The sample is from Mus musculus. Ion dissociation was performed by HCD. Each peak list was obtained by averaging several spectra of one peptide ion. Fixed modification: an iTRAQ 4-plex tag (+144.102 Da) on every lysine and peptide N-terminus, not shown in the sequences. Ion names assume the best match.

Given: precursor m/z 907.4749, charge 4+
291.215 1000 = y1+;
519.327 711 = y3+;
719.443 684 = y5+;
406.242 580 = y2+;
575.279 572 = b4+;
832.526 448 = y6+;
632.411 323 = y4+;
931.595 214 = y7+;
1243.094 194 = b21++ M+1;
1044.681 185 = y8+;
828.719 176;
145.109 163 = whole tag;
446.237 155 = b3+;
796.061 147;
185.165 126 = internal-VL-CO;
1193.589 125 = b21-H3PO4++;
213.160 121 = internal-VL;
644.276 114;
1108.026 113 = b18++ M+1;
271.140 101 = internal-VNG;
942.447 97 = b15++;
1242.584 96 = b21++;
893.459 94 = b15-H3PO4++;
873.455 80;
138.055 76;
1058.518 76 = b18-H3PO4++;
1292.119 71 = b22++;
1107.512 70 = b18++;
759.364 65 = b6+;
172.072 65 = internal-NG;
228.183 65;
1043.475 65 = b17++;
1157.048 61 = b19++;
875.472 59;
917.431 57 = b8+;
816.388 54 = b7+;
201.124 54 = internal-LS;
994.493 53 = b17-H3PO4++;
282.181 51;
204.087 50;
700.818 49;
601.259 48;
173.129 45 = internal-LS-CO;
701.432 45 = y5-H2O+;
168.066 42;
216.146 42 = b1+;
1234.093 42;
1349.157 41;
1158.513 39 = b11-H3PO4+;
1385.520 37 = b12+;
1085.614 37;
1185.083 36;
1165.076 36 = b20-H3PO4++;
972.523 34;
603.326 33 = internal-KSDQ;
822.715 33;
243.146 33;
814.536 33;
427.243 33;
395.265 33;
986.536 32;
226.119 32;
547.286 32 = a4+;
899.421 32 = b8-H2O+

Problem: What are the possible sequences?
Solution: ATEEPSGTGS[+79.9663]DELIKSDQVNGVLVLSLLDK
Conf.: highly likely
Also possible: n/a

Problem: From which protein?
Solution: Caveolae-associated protein 1 (Cavin1, O54724), residues 33 to 62.

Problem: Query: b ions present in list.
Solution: b1, b3, b4, b6, b7, b8, b12, b15, b17, b18, b19, b21 and b22.